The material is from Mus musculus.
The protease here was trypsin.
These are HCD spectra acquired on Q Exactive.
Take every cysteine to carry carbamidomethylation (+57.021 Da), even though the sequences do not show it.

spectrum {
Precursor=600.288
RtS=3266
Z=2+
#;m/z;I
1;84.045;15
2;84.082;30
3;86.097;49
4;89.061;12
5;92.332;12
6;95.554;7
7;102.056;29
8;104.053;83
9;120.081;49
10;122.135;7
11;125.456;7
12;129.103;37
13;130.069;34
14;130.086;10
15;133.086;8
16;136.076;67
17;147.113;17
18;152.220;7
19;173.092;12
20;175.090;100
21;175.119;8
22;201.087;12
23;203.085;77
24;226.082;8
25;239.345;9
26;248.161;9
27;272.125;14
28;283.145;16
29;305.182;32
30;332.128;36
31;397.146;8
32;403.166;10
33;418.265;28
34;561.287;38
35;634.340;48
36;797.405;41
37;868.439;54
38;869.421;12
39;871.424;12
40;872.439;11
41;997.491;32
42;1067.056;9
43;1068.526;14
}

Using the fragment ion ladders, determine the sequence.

The precursor is at m/z 600.288, its charge is 2+, and its neutral mass is 1198.561 Da.

Start at 19.018 (water plus a proton) and follow the y series from the C-terminus:
y1 147.113: +128.095 = K
y2 248.161: +101.048 = T
y3 305.182: +57.021 = G
y4 418.265: +113.083 = L/I
y6 634.340: +216.075 = maybe D + T, or E + S; order not shown
y7 797.405: +163.065 = Y
y8 868.439: +71.034 = A
y9 997.491: +129.052 = E
y10 1068.526: +71.035 = A
Last y ion to MH+: 131.04 = M

The b series goes from the N-terminus, and its starting value is a proton (1.007):
b2 203.085: +202.078 = maybe A + M, or D + S, or T + T; order not shown
b3 332.128: +129.043 = E
b4 403.166: +71.038 = A

Combined: MAEAY[216.075 Da]LGTK. These steps give only the mass of each gap. L = Leu or Ile.

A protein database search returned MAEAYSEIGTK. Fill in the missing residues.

- SE: calculated 216.075, observed 216.075
The whole peptide comes to 1198.554 Da, against 1198.561 measured.

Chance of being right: 0.99
Identified fragments: 147.113 = y1; 248.161 = y2; 305.182 = y3; 418.265 = y4; 634.340 = y6; 797.405 = y7; 868.439 = y8; 997.491 = y9; 1068.526 = y10; 203.085 = b2; 332.128 = b3; 403.166 = b4; 129.103 = y1-H2O; 130.086 = y1-NH3; 175.090 = a2; 173.092 = internal AE-CO; 201.087 = internal AE; 272.125 = internal AEA; 84.045 = imm(E-H2O); 84.082 = imm(K-NH3); 86.097 = imm(L/I); 102.056 = imm(E); 104.053 = imm(M); 136.076 = imm(Y)